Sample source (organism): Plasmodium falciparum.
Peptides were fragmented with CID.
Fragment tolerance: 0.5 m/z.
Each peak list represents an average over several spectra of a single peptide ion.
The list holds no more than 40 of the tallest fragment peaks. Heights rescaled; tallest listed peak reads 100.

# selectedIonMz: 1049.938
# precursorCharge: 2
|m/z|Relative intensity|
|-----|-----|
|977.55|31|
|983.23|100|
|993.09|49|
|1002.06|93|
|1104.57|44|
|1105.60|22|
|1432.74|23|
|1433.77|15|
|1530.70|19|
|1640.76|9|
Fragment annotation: y12 at 1104.57; y12+i at 1105.60; y16-H3PO4 at 1432.74; y16-H3PO4+i at 1433.77; y16 at 1530.70
Best match: GAS[+79.9663]TTAGS[+79.9663]TTGATTGANAVQSK
Probability correct: 25%
Close rivals: GAST[+79.9663]TAGS[+79.9663]TTGATTGANAVQSK (prob. 10%)
The fragments leave the site open.